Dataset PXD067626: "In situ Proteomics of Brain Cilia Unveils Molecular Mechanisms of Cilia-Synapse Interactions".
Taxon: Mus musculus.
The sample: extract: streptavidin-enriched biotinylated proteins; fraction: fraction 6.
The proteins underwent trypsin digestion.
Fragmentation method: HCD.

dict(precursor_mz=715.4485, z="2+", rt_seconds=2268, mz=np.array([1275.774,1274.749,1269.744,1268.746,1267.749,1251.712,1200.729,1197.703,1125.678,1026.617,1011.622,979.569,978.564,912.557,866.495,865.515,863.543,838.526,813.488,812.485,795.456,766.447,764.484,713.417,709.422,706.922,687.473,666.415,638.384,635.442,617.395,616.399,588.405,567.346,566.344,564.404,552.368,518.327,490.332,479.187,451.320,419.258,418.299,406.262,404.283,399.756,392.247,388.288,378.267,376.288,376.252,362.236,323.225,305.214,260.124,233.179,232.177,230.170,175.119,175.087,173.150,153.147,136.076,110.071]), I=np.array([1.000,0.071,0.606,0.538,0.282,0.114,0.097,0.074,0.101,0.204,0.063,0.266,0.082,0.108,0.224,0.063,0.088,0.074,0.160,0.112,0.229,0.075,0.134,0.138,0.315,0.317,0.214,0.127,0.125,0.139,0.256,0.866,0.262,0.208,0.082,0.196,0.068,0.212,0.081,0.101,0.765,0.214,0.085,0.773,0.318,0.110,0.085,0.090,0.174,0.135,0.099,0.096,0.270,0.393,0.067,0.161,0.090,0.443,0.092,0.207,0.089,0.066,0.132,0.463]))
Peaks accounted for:
mz,ion
451.320,y1
564.404,y2
635.442,y3
764.484,y4
1026.617,y6
404.283,b1
567.346,b2
666.415,b3
795.456,b4
866.495,b5
376.288,a1
136.076,immonium Y
305.214,tag ion
Top hit: [TMTpro]-VYVEAIK[TMTpro] - 99%
Chemical formula: C55[13C]14H114N10[15N]4O17; Monoisotopic mass: 1428.8837 Da; Mass error: -0.9 ppm; Explained intensity: 23%; Backbone bonds with an ion: 6 of 6; Source protein: Apolipoprotein A-I (APOA1, P15497); Position in protein: 40-46; Organism: Bos taurus; Measured neutral mass: 1428.882 Da